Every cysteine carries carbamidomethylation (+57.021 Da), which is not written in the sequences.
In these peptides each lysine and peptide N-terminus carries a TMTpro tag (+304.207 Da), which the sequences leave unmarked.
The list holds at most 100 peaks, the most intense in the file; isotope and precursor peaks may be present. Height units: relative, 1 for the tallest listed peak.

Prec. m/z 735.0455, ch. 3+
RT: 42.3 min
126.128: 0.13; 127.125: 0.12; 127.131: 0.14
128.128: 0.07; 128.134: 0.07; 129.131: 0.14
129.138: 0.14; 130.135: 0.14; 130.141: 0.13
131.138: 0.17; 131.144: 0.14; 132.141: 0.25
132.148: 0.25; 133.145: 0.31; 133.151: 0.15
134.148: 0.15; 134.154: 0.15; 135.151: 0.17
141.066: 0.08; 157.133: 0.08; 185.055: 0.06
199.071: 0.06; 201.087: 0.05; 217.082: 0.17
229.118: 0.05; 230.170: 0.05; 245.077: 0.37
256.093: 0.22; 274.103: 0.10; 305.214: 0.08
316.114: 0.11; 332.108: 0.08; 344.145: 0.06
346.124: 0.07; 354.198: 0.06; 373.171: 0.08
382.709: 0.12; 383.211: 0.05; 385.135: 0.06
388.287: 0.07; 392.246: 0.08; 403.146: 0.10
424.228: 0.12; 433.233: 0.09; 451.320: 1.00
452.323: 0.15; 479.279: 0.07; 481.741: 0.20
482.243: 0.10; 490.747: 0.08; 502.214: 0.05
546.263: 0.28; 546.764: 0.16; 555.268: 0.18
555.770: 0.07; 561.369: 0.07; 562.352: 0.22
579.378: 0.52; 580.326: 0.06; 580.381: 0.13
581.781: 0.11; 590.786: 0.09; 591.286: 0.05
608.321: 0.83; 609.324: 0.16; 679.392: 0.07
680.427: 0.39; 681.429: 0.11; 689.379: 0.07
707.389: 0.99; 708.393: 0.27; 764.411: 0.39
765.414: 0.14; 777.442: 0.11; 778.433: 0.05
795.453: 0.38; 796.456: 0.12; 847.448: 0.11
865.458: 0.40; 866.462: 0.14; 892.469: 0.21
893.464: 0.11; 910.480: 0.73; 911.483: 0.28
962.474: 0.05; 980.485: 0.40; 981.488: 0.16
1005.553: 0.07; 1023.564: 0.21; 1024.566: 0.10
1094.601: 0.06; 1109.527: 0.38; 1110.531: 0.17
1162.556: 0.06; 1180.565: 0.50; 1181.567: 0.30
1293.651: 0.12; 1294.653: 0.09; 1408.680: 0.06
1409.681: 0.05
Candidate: SSEVGTDEALDDTQK
ID confidence: confident, 99%
Modified residues: only the fixed ones; Elemental formula: C79[13C]14H153N19[15N]4O37; Monoisotopic mass: 2202.1149 Da; Mass error: -0.1 ppm; Intensity explained: 87%; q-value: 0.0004; Organism: Mus musculus; Neutral mass: 2202.115 Da
Explained peaks: y1 = 451.320 | b4 = 707.389 | b3 = 608.321 | y5 = 910.480 | y2 = 579.378 | b9 = 1180.565 | b7 = 980.485 | b6 = 865.458 | y3 = 680.427 | b5 = 764.411 | y4 = 795.453 | b8 = 1109.527 | internal DE = 245.077 | reporter = 133.145 | b9 M+1 = 1181.567 | y5 M+1 = 911.483 | b4 M+1 = 708.393 | reporter = 132.148 | reporter = 132.141 | y2-NH3 = 562.352 | internal GTD-H2O = 256.093 | y6 = 1023.564 | y5-H2O = 892.469 | b8 M+1 = 1110.531 | internal SE = 217.082 | reporter = 131.138 | reporter = 135.151 | b7 M+1 = 981.488 | b3 M+1 = 609.324 | reporter = 133.151 | reporter = 134.154 | y1 M+1 = 452.323 | reporter = 134.148 | reporter = 129.131 | reporter = 130.135 | reporter = 127.131 | reporter = 131.144 | b5 M+1 = 765.414 | reporter = 129.138 | b6 M+1 = 866.462 | reporter = 130.141 | y2 M+1 = 580.381 | reporter = 126.128 | reporter = 127.125 | y4 M+1 = 796.456 | b10 = 1293.651 | internal DEA = 316.114 | y3 M+1 = 681.429 | y4-H2O = 777.442 | b6-H2O = 847.448 | internal GTDE = 403.146 | internal GTD = 274.103 | y6 M+1 = 1024.566 | b10 M+1 = 1294.653 | tag ion = 305.214 | b1 = 392.246 | internal DDT = 332.108 | internal SEVG = 373.171 | internal TDE = 346.124 | reporter = 128.128 | reporter = 128.134 | y6-H2O = 1005.553 | b4-H2O = 689.379 | a4 = 679.392 | y2-H2O = 561.369 | b2 = 479.279 | b11 = 1408.680 | a3 = 580.326 | internal SE-H2O = 199.071 | b9-H2O = 1162.556 | internal LDD = 344.145 | y7 = 1094.601 | b11 M+1 = 1409.681 | y4-NH3 = 778.433 | b7-H2O = 962.474 | internal EV = 229.118 | internal EA = 201.087

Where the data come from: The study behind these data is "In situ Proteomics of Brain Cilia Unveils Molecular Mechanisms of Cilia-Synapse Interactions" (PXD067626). The sample analysed here came from Mus musculus. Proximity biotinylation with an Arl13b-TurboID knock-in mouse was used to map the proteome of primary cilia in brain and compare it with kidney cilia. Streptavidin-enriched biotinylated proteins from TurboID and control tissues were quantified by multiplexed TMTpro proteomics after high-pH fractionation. Conditions of this sample: extract: streptavidin-enriched biotinylated proteins; fraction: fraction 1. Proteins were subjected to digestion with trypsin. Peptides were fragmented with HCD.